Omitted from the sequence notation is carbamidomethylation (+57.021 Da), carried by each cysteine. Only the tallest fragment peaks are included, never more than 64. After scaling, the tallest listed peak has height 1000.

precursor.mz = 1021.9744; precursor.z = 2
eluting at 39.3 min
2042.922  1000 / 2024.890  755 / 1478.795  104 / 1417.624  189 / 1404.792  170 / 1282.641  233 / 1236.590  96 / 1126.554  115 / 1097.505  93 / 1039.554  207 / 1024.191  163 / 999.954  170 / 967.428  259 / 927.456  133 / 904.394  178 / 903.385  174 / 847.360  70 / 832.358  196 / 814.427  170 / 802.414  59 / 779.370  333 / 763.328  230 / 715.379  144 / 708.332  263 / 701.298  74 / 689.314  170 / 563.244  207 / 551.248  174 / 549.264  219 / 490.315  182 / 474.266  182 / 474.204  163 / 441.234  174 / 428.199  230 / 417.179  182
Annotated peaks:
  474.266 y4
  708.332 y6
  779.370 y7
  763.328 b7
  832.358 b8-H2O
  903.385 b9-H2O
  2042.922 prec
  904.394 b9-H2O iso1
Match: ADFEQATSALTEAM(+15.99)SAVER - toss-up
Neutral mass: 2041.934 Da

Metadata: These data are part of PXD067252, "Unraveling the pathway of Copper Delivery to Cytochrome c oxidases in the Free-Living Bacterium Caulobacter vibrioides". The specimen is from Caulobacter vibrioides NA1000. Sample details: strain: NA1000; material: whole cells. The protease here was trypsin. Data were collected on timsTOF Pro.